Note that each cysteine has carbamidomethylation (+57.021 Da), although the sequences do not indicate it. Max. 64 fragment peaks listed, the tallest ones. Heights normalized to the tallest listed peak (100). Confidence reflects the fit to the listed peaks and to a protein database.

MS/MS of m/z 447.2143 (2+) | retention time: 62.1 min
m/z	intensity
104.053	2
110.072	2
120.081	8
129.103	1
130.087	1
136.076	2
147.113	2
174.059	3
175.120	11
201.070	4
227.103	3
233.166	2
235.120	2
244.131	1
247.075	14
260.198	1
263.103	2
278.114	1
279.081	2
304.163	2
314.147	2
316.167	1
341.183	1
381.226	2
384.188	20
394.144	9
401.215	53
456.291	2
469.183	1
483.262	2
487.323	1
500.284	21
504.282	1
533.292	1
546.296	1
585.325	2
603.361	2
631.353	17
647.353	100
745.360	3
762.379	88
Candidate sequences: {"MDFVPER": 0.99}
Elemental formula: C39H60N10O12S | Precursor error: +3.1 ppm | Backbone bonds with an ion: 6 of 6 | Observed mass: 892.414 Da
Explained peaks:
| m/z | ion |
|---|---|
| 175.120 | y1 |
| 304.163 | y2 |
| 401.215 | y3 |
| 500.284 | y4 |
| 647.353 | y5 |
| 762.379 | y6 |
| 247.075 | b2 |
| 394.144 | b3 |
| 384.188 | y3-NH3 |
| 483.262 | y4-NH3 |
| 745.360 | y6-NH3 |
| 227.103 | PE internal |
| 263.103 | DF internal |
| 104.053 | Imm-M |
| 120.081 | Imm-F |

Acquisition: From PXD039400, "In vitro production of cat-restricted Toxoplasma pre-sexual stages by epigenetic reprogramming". Organisms in this study: Homo sapiens and Toxoplasma gondii RH. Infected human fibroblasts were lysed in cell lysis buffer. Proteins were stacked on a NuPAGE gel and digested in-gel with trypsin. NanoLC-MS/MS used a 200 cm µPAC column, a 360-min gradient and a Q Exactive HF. Conditions of this sample: strain: RH AP2XII-1 mAID / AP2XI-2 mAID; material: infected human foreskin fibroblast cells; genotype: AP2XII-1 and AP2XI-2 conditional double knockdown (auxin-inducible degron); treatment: indole-3-acetic acid (AP2 depletion); time: 48 h; medium: DMEM with 10% fetal bovine serum. The peptides result from digestion with trypsin. Spectra were acquired on Q Exactive HF.